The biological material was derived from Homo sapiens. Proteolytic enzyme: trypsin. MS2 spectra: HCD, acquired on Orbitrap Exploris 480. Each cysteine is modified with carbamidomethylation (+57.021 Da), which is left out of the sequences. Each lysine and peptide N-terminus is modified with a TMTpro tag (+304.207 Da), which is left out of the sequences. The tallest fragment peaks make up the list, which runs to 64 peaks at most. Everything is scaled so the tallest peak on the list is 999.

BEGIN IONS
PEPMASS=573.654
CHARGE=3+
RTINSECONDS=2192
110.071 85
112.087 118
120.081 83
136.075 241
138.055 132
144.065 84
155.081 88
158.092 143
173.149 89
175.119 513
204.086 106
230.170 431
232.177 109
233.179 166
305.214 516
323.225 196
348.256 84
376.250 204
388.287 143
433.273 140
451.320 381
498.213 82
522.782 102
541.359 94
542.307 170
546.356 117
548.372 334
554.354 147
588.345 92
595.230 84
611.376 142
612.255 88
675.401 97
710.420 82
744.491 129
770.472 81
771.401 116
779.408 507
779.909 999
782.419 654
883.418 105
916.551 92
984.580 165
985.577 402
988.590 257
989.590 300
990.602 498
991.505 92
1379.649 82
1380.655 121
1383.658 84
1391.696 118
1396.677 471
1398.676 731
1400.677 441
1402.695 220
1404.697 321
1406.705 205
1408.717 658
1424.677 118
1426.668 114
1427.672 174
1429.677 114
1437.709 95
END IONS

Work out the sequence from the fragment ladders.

The precursor sits at m/z 573.654 with charge 3+, so the neutral mass is 1717.940 Da.

Start at 19.018 (water plus a proton) and follow the y series from the C-terminus:
y1 175.119: +156.101 = R
y3 498.213: +323.094 = tentatively C(+57.02) + Y, order unknown
y4 612.255: +114.042 = N
Intact peptide (MH+) less the final y ion: 1106.69 = a gap, left open

b ions in order from the N-terminus, measured from a proton (1.007):
b1 376.250: +375.243 = A with the terminal +304.21
b2 433.273: +57.023 = G
b3 546.356: +113.083 = L/I
b4 675.401: +129.045 = E

b 675.401 plus y 612.255 differs from the neutral mass plus two protons by 432.30 = K(+304.21)

The steps fix AGLEKN[323.094 Da]R, where a mass stands for residues that they leave open. L stands for leucine or isoleucine, which have the same mass.

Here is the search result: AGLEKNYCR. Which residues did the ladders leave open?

The gap of 323.094 is YC(cam), calculated 323.094.
Peptide mass: 1717.943 Da (calculated).

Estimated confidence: 0.99
Peaks accounted for: Imm-R-NH3 112.087; Imm-Y 136.075; y1-NH3 158.092; y1 175.119; tag ion 305.214; a1 348.256; b1 376.250; b2 433.273; y3 498.213; y5^2+ 522.782; b3 546.356; b5^2+ 554.354; y4-NH3 595.230; b6^2+ 611.376; y4 612.255; b4 675.401